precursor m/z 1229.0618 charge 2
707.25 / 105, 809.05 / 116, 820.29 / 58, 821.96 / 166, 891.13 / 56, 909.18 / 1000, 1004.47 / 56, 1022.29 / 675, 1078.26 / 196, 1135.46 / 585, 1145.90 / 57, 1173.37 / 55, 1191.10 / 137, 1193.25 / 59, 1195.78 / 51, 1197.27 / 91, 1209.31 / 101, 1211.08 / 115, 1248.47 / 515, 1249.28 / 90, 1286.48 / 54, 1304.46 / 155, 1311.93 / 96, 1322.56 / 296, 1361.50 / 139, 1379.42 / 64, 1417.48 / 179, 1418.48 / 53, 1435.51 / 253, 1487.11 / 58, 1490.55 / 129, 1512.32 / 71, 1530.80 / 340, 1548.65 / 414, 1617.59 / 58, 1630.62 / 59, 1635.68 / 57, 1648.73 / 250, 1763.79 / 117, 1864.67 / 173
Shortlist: {"N(deam)GEYQTDGTEILLLSDGEDSTAK": "98%"}
Modifications: deamidation on N1 | Theoretical neutral mass: 2456.1078 Da | Bond coverage: 11 of 22
Peaks accounted for:
707.25 y7
821.96 y8
909.18 y9
1022.29 y10
1135.46 y11
1248.47 y12
1361.50 y13
1490.55 y14
1648.73 y16
1763.79 y17
1864.67 y18
809.05 b7
1209.31 b11
1322.56 b12
1435.51 b13
1548.65 b14
1635.68 b15
891.13 y9-H2O
1004.47 y10-H2O
1630.62 y16-H2O
1078.26 b10-H2O
1304.46 b12-H2O
1417.48 b13-H2O
1617.59 b15-H2O
1249.28 y12 13C

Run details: Digest: trypsin. The spectra come from Orbitrap Fusion Lumos, and fragmentation was by CID. Expect fragment mass errors of up to 0.5 m/z.